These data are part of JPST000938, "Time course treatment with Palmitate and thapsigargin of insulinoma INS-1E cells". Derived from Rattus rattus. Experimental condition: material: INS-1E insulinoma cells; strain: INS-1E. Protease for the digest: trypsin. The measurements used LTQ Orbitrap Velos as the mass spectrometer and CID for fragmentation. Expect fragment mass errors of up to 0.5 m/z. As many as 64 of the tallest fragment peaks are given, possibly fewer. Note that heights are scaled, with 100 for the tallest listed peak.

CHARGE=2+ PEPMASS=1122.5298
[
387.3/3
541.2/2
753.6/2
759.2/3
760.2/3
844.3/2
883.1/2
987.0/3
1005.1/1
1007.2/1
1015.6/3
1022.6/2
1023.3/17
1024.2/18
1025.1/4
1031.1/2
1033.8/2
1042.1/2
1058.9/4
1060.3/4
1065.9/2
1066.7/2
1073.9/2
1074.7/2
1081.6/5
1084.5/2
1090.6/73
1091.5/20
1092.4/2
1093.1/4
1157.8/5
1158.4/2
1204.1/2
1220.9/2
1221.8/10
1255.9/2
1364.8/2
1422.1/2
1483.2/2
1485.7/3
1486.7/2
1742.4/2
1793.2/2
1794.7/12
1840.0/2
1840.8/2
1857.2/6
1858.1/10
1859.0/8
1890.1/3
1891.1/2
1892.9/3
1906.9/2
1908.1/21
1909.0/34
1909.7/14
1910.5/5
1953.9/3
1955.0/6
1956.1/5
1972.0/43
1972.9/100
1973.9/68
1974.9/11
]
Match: (itraq8)-VRGQYDEM(ox)GESVADDPR (90%)
Mods: an iTRAQ 8-plex tag on the N-terminus and oxidation on M8
Calculated monoisotopic mass: 2243.0431 Da
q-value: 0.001
Source protein: Protein piccolo (Pclo, Q9JKS6)
Stretches of unproven order: V1-D6, E7-E10, S11-D14, P16-R17
Fragment annotation:
387.3 → y3+
1221.8 → y11+
1485.7 → b10+
1858.1 → b14+
1972.9 → b15+
1840.0 → b14-H2O+
1955.0 → b15-H2O+
1486.7 → b10+ M+1
1859.0 → b14+ M+1
1973.9 → b15+ M+1